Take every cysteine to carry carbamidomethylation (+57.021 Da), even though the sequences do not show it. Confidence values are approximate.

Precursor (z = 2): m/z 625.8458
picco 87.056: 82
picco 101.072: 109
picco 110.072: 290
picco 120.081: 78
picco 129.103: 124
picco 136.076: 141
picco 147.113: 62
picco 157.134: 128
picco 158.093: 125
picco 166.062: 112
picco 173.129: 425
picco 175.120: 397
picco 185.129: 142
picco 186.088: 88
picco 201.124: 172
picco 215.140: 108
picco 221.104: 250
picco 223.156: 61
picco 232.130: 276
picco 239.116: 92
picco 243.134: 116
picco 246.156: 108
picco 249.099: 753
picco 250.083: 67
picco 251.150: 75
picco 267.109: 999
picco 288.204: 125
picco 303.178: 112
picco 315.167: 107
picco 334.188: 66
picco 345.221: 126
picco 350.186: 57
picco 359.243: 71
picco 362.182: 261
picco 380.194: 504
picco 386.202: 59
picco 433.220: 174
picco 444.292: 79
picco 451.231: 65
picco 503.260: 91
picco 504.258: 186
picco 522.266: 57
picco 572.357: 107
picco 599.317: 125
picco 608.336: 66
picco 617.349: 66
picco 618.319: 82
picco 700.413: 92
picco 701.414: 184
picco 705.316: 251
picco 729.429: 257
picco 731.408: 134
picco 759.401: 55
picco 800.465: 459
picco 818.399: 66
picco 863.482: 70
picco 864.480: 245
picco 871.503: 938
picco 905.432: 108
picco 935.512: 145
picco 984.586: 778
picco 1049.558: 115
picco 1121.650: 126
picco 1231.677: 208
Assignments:
m/z 175.12: y1+ +R
m/z 246.16: y2+ +A
m/z 359.24: y3+ +L
m/z 729.43: y6+ +IQE
m/z 800.47: y7+ +A
m/z 871.50: y8+ +A
m/z 984.59: y9+ +L
m/z 1121.65: y10+ +H
m/z 267.11: b2+ +EH
m/z 380.19: b3+ +L
m/z 451.23: b4+ +A
m/z 522.27: b5+ +A
m/z 158.09: y1-NH3+
m/z 599.32: y5-NH3+
m/z 249.10: b2-H2O+
m/z 362.18: b3-H2O+
m/z 433.22: b4-H2O+
m/z 504.26: b5-H2O+
m/z 617.35: b6-H2O+
m/z 239.12: a2+
m/z 157.13: int LA-CO
m/z 185.13: int LA
m/z 215.14: int EL-CO
m/z 223.16: int HL-CO
m/z 243.13: int EL
m/z 251.15: int HL
m/z 101.07: immonium Q
m/z 110.07: immonium H
Peptide: EHLAAIQELAR [99%]
Mods: none
Molecular formula: C54H91N17O17
Calculated monoisotopic mass: 1249.6779 Da
Precursor mass error: -0.7 ppm
Intensity explained: 62%
Bond coverage: 8 of 10
Protein: Linoleate diol synthase (SMACR_09193, A0A8S9A3N1)
Precursor neutral mass: 1249.677 Da
Order not shown by the fragments: I6-E8

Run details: Species: Sordaria macrospora. Digestion protease: trypsin. Instrument: Q Exactive HF. Fragment m/z values are singly charged equivalents where a charge could be assigned, and as recorded otherwise.